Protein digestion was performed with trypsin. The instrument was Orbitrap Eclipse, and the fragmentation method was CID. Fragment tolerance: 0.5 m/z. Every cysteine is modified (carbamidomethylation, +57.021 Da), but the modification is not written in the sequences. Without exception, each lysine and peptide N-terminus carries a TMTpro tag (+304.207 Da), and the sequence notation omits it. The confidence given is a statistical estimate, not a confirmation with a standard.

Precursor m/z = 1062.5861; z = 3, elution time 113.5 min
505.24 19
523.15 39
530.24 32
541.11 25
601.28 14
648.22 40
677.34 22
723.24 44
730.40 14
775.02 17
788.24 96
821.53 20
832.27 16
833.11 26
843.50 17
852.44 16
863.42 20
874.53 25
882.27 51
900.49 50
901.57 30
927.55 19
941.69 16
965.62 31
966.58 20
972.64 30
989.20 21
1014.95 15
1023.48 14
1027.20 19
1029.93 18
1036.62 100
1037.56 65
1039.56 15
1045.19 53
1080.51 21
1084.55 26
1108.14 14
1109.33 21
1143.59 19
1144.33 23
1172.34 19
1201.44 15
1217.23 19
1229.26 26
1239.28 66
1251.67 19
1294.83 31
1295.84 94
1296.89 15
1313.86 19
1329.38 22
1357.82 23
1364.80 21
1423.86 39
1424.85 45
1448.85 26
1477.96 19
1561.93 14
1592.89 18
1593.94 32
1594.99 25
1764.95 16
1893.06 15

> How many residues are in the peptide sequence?
The peptide is 29 residues long.

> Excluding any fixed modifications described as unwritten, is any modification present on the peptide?
Negative.

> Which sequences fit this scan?
- EYGVVLAPDGSTVAVEPLLAGLEAGLQGR (prob. 0.99)

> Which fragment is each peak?
530.24 [y5] | 601.28 [y6] | 648.22 [y13^2] | 730.40 [y7] | 843.50 [y8] | 852.44 [b5] | 882.27 [b15^2] | 900.49 [y9] | 901.57 [y9 isotope] | 965.62 [b6] | 966.58 [b6 isotope] | 1027.20 [y21^2] | 1036.62 [b7] | 1037.56 [b7 isotope] | 1084.55 [y11] | 1108.14 [b19^2] | 1143.59 [b20^2] | 1172.34 [b21^2] | 1217.23 [y25^2] | 1294.83 [y13] | 1364.80 [a11] | 1423.86 [y14] | 1477.96 [b27^2] | 1592.89 [b13] | 1593.94 [y16] | 1594.99 [y16 isotope]

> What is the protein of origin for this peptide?
N-acetylmuramoyl-L-alanine amidase (PGLYRP2, Q96PD5), residues 107 to 135.

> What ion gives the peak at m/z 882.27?
The ion at m/z 882.27 is b15^2, corresponding to the first 15 residues (EYGVVLAPDGSTVAV), charge 2+.

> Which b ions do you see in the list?
b5, b6, b7, b13, b15, b19, b20, b21 and b27.

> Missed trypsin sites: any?
No missed sites.